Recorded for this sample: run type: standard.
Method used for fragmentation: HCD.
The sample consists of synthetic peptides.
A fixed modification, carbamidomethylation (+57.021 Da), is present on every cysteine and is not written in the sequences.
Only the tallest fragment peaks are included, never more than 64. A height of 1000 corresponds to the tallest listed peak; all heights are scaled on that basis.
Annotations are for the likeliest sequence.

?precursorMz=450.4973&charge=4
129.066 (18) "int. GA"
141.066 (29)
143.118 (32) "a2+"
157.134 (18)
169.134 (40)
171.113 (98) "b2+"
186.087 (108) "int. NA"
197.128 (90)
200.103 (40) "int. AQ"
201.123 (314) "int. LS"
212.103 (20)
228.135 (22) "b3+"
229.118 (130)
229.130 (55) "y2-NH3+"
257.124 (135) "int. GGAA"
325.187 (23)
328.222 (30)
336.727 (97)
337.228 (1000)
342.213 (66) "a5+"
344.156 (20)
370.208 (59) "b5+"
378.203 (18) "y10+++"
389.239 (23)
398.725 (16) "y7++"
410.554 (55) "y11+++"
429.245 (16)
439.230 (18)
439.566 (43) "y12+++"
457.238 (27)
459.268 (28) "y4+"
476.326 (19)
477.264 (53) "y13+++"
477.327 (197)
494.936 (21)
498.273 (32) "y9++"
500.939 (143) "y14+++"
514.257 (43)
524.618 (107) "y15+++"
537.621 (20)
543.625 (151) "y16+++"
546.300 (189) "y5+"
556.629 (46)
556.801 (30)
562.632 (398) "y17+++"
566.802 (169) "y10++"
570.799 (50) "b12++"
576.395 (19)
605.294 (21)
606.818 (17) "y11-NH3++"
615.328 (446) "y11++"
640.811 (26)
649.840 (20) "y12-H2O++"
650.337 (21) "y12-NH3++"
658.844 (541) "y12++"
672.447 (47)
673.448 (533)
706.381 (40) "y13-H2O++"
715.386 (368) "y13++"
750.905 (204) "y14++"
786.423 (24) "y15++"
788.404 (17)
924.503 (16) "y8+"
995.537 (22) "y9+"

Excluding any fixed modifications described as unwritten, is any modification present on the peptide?
No reportable modification.

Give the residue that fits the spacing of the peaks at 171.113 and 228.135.
Gap of 57.022 observed, consistent with residue mass 57.021 for glycine (G).

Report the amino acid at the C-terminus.
Arginine (R).

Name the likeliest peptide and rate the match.
IGGAALSPHAQHISVNAR
Confidence: 99%

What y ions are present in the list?
y4, y5, y7, y8, y9, y10, y11, y12, y13, y14, y15, y16 and y17.

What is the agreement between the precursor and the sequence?
m/z calculated: 450.4972. Resulting error: +0.2 ppm.